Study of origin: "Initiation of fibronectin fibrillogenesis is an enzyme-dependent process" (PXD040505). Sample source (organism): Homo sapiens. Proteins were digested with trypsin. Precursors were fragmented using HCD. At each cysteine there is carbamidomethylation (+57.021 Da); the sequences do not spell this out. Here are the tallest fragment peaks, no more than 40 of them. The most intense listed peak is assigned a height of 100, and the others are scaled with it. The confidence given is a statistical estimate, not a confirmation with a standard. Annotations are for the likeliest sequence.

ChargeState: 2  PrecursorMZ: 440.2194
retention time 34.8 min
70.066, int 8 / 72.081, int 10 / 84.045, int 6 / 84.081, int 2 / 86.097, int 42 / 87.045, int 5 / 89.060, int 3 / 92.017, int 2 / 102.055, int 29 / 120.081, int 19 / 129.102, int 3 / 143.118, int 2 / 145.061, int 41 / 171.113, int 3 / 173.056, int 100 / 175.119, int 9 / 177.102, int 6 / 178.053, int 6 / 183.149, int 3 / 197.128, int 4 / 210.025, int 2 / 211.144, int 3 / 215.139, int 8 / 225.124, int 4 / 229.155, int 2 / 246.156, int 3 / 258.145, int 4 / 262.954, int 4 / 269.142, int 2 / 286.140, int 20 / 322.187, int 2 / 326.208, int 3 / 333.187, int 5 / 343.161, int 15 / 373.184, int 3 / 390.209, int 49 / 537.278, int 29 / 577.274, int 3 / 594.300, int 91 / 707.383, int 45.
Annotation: 84.05 (Imm-E-H2O), 86.10 (Imm-L/I), 102.06 (Imm-E), 120.08 (Imm-F), 143.12 (internal LG-CO), 145.06 (a1), 171.11 (internal LG), 173.06 (b1), 175.12 (y1), 246.16 (y2), 258.15 (a2), 269.14 (y5^2), 286.14 (b2), 333.19 (y3), 343.16 (b3), 373.18 (y4-NH3), 390.21 (y4), 537.28 (y5), 577.27 (y6-NH3), 594.30 (y6), 707.38 (y7)
Sequences that fit: {"[Carbamyl]-ELGFGSAR": "probable, 90%"}
PTMs: carbamylation on the N-terminus
Chemical formula: C37H58N12O13
Monoisotopic mass: 878.4246 Da
Mass error: -0.4 ppm
Explained intensity: 87%
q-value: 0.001
Protein match: Lysyl oxidase homolog 3 (LOXL3, P58215)
Location: 347-354
Protein's organism: Homo sapiens
Precursor neutral mass: 878.424 Da
Order not shown by the fragments: none